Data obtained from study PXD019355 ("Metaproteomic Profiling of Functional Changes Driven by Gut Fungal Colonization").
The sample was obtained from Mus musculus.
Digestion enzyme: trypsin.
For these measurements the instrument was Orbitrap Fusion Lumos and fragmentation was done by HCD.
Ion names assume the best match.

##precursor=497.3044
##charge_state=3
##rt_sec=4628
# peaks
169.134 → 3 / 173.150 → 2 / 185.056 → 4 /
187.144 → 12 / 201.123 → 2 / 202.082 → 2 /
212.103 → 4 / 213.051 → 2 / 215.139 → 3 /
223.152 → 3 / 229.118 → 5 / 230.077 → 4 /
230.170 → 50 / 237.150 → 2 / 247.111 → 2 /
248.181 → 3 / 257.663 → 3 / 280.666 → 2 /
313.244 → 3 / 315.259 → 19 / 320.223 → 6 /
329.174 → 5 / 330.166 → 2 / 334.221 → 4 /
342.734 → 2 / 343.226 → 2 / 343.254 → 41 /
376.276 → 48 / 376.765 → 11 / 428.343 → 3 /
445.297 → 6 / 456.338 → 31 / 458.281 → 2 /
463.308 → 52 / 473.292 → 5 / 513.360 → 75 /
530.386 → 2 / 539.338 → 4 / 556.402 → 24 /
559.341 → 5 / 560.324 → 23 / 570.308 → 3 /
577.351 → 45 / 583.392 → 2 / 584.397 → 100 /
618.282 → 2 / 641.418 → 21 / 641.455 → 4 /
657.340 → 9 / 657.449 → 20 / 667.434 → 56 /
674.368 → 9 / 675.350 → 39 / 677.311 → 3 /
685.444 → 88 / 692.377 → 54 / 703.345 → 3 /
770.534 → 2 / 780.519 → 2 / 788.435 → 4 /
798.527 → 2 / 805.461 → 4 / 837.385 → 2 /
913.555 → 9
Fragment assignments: int TI-CO (187.144); int ID-CO (201.123); int NS (202.082); int TI (215.139); y2-H2O++ (223.152); int ID (229.118); int DN (230.077); intact tag (230.170); y3-NH3++ (280.666); a1 (315.259); int TID (330.166); b1 (343.254); y1 (376.276); a2 (428.343); y2-H2O (445.297); b2 (456.338); y2 (463.308); b3 (513.360); a4 (556.402); y3-H2O (559.341); y3-NH3 (560.324); y3 (577.351); b4 (584.397); a5 (657.449); b5-H2O (667.434); y4-H2O (674.368); y4-NH3 (675.350); b5 (685.444); y4 (692.377); a6 (770.534); b6-H2O (780.519); y5-NH3 (788.435); b6 (798.527); y5 (805.461); b7 (913.555)
Interpretation: [TMT6plex]-ILGATIDNSK[TMT6plex]
Confidence: 99%
Lower-ranked matches: none
Modified residues: a TMT 6/10/11-plex tag on the N-terminus and a TMT 6/10/11-plex tag on K10
Calculated mass: 1488.8917 Da
Error: -0.2 ppm
Intensity explained: 88%
Backbone bonds with an ion: 9 of 9
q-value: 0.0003
Protein's organism: Mus musculus
Measured neutral mass: 1488.891 Da